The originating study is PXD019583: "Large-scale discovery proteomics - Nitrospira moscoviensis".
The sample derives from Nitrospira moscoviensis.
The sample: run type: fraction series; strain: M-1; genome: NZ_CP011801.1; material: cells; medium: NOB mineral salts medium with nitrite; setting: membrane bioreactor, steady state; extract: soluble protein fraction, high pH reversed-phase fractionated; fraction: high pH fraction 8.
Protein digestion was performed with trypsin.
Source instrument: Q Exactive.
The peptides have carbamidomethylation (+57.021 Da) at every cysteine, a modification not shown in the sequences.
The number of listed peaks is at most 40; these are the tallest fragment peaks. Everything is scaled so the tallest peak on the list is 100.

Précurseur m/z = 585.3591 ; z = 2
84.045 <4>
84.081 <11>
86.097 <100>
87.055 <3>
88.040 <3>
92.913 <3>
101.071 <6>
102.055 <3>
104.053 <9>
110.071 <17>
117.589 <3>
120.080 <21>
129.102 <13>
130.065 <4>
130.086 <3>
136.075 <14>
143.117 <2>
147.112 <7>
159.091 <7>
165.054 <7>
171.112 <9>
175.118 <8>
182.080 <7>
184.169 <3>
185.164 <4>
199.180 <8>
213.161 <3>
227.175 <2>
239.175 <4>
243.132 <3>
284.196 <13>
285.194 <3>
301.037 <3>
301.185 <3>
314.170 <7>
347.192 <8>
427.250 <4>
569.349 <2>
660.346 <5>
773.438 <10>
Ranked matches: {"IGLILEAIAEK": "secure"}
Modifications: none
Mass error: -2.6 ppm
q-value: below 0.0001
Source protein: Trigger factor (tig, A0A0K2G6S9)
Residues: 366-376
Species: Nitrospira moscoviensis
Neutral mass: 1168.704 Da
What each peak is:
84.045 <4> (imm. E-18)
84.081 <11> (imm. K-17)
86.097 <100> (imm. L/I)
87.055 <3> (unassigned)
88.040 <3> (unassigned)
92.913 <3> (unassigned)
101.071 <6> (unassigned)
102.055 <3> (imm. E)
104.053 <9> (unassigned)
110.071 <17> (unassigned)
117.589 <3> (unassigned)
120.080 <21> (unassigned)
129.102 <13> (y1-18)
130.065 <4> (unassigned)
130.086 <3> (y1-17)
136.075 <14> (unassigned)
143.117 <2> (a2)
147.112 <7> (y1)
159.091 <7> (unassigned)
165.054 <7> (unassigned)
171.112 <9> (b2)
175.118 <8> (unassigned)
182.080 <7> (unassigned)
184.169 <3> (unassigned)
185.164 <4> (unassigned)
199.180 <8> (internal-LI-28)
213.161 <3> (unassigned)
227.175 <2> (internal-LI)
239.175 <4> (unassigned)
243.132 <3> (internal-LE)
284.196 <13> (b3)
285.194 <3> (unassigned)
301.037 <3> (unassigned)
301.185 <3> (unassigned)
314.170 <7> (internal-LEA)
347.192 <8> (y3)
427.250 <4> (unassigned)
569.349 <2> (unassigned)
660.346 <5> (unassigned)
773.438 <10> (y7)